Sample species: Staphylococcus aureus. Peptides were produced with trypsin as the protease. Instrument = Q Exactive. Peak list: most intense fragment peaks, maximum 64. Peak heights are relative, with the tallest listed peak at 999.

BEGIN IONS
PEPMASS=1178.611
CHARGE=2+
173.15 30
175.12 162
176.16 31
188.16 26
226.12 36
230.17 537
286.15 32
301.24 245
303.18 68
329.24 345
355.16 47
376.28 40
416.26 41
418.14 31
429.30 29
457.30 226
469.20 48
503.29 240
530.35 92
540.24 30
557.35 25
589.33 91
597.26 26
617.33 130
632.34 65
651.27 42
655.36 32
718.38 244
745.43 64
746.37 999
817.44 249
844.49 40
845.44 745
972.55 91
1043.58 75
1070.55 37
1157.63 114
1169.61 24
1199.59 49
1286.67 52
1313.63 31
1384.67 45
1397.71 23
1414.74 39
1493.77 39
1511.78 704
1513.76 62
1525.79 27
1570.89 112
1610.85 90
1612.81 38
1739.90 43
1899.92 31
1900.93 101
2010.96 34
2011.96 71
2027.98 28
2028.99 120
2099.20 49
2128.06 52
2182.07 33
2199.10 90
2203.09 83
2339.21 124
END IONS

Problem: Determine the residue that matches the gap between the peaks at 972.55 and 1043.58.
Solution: Delta = 71.03; match: alanine (A) (residue mass 71.04).

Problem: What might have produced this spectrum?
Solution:
#1 (+229.16)-VQC(+57.02)EVPQENAGAVIESLGAR (firm, 99%)

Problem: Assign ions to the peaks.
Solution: 746.37 = b4+, 845.44 = b5+, 1511.78 = y15+, 230.17 = whole tag, 329.24 = b1+, 817.44 = a5+, 301.24 = a1+, 718.38 = a4+, 503.29 = y5+, 457.30 = b2+, 175.12 = y1+, 617.33 = b3+, 1157.63 = y12+, 972.55 = y10+, 589.33 = a3+, 1610.85 = y16+, 1043.58 = y11+, 2011.96 = y19-NH3+ iso1, 303.18 = y3+, 632.34 = y6+, 745.43 = y7+, 1286.67 = y13+, 1199.59 = b8+, 469.20 = int. PQEN, 355.16 = int. PQE, 1384.67 = b10+, 1739.90 = y17+, 416.26 = y4+, 844.49 = y8+, 1414.74 = y14+, 1493.77 = y15-H2O+, 1070.55 = b7+, 226.12 = int. PQ, 2010.96 = y19-NH3+, 286.15 = y3-NH3+, 418.14 = int. QC(+57.02)E, 1313.63 = b9+, 1899.92 = y18+, 540.24 = int. PQENA, 429.30 = a2+, 2027.98 = y19+, 597.26 = int. PQENAG, 1169.61 = precursor-H2O++, 1397.71 = y14-NH3+

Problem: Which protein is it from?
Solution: Large ribosomal subunit assembly factor BipA (typA, A0A6A9GV69), residues 406 to 425; number of other genes with the same peptide: 3.